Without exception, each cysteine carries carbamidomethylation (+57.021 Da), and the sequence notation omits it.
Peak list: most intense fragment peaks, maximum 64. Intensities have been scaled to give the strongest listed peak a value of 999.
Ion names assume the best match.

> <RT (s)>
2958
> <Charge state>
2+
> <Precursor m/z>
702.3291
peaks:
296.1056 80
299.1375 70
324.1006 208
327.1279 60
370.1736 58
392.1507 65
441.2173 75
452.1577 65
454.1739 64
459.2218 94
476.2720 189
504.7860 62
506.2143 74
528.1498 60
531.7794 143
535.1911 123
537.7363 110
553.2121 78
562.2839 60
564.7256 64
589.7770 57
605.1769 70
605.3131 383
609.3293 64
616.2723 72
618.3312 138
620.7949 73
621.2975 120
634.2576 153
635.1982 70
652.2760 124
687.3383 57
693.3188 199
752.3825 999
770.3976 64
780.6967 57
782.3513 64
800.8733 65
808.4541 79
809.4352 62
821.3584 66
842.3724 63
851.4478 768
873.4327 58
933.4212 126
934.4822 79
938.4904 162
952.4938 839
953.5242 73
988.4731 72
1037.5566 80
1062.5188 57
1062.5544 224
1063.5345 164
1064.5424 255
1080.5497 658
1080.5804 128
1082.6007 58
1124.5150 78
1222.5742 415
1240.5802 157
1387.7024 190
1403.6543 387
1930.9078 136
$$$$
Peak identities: {"y4": 476.2720, "y5 +E": 605.3131, "y6 +F": 752.3825, "y7 +V": 851.4478, "y8 +T": 952.4938, "y9 +Q": 1080.5497, "y10 +C": 1240.5802, "y10(2+)": 620.7949, "b2 +YC": 324.1006, "b3 +Q": 452.1577, "b4 +T": 553.2121, "b5 +V": 652.2760, "y8-H2O": 934.4822, "y9-H2O": 1062.5544, "y9-NH3": 1063.5345, "y9-H2O(2+)": 531.7794, "y10-H2O": 1222.5742, "b4-H2O": 535.1911, "b5-H2O": 634.2576, "a2": 296.1056, "prec-H2O(2+)": 693.3188, "prec": 1403.6543}
Call: YCQTVFEDTLK (confidence 99%)
Theoretical neutral mass: 1402.6439 Da
Mass error: -0.2 ppm
Backbone bonds with an ion: 7 of 10
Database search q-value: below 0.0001
Measured neutral mass: 1402.644 Da
Order not shown by the fragments: D8-K11

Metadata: Whole fluids stacked on NuPAGE gel and in-gel trypsin digested; HPLC fractions digested in solution. nanoLC on Aurora C18 column with 120 min (fluids) or 40 min (fractions) gradient, timsTOF Pro PASEF DDA. The proteins underwent trypsin digestion. Data acquired on timsTOF Pro.